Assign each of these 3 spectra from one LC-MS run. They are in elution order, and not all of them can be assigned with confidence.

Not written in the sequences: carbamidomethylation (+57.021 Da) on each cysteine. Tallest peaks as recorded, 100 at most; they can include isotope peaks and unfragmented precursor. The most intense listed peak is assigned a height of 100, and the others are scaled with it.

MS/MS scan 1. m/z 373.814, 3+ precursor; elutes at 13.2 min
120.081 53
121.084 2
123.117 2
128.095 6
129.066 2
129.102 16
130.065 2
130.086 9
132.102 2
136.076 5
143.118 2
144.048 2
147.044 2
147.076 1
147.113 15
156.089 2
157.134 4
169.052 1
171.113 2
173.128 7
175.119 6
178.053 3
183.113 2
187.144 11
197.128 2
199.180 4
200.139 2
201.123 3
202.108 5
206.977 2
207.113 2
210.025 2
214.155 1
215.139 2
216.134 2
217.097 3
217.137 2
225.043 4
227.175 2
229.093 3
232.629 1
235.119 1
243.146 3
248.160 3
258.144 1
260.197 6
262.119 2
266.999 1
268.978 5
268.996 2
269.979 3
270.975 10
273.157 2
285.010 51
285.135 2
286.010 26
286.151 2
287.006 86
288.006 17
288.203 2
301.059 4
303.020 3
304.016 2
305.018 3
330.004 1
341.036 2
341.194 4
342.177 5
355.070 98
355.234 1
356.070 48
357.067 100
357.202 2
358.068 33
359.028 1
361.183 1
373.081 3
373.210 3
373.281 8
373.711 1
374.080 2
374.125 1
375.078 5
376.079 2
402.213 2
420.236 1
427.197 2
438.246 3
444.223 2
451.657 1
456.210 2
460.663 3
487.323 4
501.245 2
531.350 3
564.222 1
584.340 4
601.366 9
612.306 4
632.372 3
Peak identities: -
Shortlist: no peptide assigned

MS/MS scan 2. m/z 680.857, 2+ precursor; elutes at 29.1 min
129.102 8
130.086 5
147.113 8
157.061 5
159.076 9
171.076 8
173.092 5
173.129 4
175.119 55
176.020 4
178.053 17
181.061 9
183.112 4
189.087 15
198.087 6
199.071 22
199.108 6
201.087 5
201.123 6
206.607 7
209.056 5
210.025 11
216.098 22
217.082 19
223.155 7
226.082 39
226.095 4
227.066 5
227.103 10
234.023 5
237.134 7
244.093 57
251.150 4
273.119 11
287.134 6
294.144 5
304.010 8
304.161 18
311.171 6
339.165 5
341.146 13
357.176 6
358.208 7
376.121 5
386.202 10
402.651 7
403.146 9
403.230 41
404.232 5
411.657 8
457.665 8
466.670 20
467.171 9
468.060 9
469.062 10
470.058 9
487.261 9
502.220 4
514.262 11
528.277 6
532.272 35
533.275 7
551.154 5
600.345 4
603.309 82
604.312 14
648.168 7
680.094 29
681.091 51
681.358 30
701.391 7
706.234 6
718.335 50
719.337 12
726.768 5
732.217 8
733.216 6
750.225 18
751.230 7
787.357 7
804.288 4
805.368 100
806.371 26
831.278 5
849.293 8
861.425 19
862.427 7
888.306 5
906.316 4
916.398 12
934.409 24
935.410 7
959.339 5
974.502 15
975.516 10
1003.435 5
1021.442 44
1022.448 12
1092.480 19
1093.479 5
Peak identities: -
Shortlist: no reliable match

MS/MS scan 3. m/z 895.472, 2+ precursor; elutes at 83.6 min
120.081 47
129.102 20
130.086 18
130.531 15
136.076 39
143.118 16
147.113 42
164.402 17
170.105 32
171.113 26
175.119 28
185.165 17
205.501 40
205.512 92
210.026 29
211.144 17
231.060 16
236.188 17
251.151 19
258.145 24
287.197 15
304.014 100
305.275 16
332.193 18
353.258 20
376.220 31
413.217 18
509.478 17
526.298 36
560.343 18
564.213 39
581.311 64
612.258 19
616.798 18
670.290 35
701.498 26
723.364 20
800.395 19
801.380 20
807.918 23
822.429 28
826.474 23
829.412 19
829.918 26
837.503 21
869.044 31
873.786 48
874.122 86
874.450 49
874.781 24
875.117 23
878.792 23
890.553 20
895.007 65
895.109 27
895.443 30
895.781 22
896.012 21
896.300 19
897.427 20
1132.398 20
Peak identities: -
Shortlist: no reliable match

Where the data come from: The sample was sourced from Homo sapiens. Single-cell label-free proteomics compared human oocytes at the germinal vesicle (immature) stage with metaphase II oocytes matured in vitro or in vivo, to describe protein changes during maturation and heterogeneity of in vitro matured oocytes. Several oocytes were often taken from the same donor. The sample: material: oocyte (single cell); time: metaphase II; treatment: in vivo maturation. The enzyme used for digestion was trypsin. The peptide ions were fragmented by HCD; the mass spectrometer was Q Exactive HF.